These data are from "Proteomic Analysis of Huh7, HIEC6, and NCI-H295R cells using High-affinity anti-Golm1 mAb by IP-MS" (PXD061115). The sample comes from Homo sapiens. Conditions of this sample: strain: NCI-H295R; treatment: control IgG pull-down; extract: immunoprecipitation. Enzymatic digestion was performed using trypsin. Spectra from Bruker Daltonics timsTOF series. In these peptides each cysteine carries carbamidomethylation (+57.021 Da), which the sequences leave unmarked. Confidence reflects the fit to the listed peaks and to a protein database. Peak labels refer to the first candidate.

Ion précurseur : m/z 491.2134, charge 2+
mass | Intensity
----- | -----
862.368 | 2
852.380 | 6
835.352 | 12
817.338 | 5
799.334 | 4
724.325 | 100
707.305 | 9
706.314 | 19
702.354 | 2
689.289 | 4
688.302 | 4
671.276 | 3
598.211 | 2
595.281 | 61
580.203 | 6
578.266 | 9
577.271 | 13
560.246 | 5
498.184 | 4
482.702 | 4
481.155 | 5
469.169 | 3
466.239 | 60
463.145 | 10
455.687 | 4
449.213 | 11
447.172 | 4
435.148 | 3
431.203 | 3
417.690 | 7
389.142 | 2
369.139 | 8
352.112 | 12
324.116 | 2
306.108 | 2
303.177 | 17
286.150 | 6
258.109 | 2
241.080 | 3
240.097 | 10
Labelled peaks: 303.18 y2; 466.24 y3; 595.28 y4; 724.33 y5; 852.38 y6; 258.11 b2; 286.15 y2-NH3; 449.21 y3-NH3; 577.27 y4-H2O; 706.31 y5-H2O; 835.35 y6-NH3; 417.69 y6-H2O++; 240.10 b2-H2O; 241.08 b2-NH3; 369.14 b3-H2O; 498.18 b4-H2O; 482.70 precursor-NH3++
Possible sequences:
  EQEEYQR (confidence 99%)
Modifications: none; Theoretical neutral mass: 980.4199 Da; Cleavages seen: 5 of 6; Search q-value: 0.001; Observed mass: 980.412 Da; Peptide ends: one end was not made by the enzyme